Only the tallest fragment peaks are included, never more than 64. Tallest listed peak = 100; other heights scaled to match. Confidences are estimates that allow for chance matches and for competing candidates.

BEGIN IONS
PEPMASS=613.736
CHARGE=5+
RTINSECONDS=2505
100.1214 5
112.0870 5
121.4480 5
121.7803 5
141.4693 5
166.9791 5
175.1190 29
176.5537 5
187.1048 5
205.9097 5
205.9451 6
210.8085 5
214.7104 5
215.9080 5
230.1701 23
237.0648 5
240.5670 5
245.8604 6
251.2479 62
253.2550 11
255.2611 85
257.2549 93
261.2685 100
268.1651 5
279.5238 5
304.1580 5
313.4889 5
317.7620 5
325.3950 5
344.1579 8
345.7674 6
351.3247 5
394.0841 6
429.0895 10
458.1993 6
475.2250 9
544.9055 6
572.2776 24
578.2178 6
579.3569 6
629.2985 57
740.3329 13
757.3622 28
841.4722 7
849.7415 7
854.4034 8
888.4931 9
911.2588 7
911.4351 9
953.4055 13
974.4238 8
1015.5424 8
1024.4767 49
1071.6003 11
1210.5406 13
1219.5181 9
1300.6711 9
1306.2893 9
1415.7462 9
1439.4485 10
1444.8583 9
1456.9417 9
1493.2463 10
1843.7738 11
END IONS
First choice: (+229.16)-GK(+229.16)SGK(+229.16)PGQVGDRGEP(+15.99)GPQGPNGER
Reliability: 40%
Close rivals: something else, 60%
Interpreted peaks:
y6	629.2985
y10	1024.4767
y1	175.1190
y7	757.3622
y5	572.2776
intact tag	230.1701
y12	1210.5406
y7-NH3	740.3329
y9	911.4351
y4	475.2250
y8	854.4034
y3-NH3	344.1579
y4-NH3	458.1993
y2	304.1580
R-NH3 immonium	112.0870

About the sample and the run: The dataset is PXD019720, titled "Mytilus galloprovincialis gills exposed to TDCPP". The biological material was derived from Mytilus galloprovincialis. Experimental condition: run type: fraction series; material: gills; mixed conditions: control, solvent control (acetone) and TDCPP 10 µg/L at 7 and 28 days; extract: high pH reversed-phase peptide fraction; fraction: fraction 6. Protease: trypsin. The mass spectrometer used for acquisition was LTQ Orbitrap Elite.